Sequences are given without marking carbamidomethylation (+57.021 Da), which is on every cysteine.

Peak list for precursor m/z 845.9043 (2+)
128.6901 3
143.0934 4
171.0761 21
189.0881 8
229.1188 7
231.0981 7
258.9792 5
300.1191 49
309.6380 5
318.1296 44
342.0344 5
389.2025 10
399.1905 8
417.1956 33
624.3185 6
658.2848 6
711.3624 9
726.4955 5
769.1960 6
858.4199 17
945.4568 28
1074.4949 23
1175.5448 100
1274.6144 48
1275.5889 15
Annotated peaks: y6 624.3185 | y7 711.3624 | y8 858.4199 | y9 945.4568 | y10 1074.4949 | y11 1175.5448 | y12 1274.6144 | b2 189.0881 | b3 318.1296 | b4 417.1956 | b2-H2O 171.0761 | b3-H2O 300.1191 | b4-H2O 399.1905 | a4 389.2025 | internal EV 229.1188 | internal TE 231.0981
Rank 1: STEVVTESFSSSTTTK
Certainty: 99%
Modified residues: none | Chemical formula: C70H115N17O31 | Monoisotopic mass: 1689.7945 Da | Error: -0.3 ppm | Matched intensity: 89% | Bond coverage: 9 of 15 | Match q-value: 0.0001 | Species: Trichoplusia ni | Measured neutral mass: 1689.794 Da | Residues whose order the peaks leave open: S1-T2, S11-K16

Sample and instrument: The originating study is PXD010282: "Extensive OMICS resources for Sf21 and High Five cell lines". Organisms in this study: Spodoptera frugiperda and Trichoplusia ni. Sample conditions: strain: High Five; material: cells; extract: tryptic peptides, high pH reversed-phase prefractionated; method: MaxQuant Andromeda peak list, HCD FTMS. The protease used was trypsin. Charge deconvolution was applied to those fragments whose charge was readable.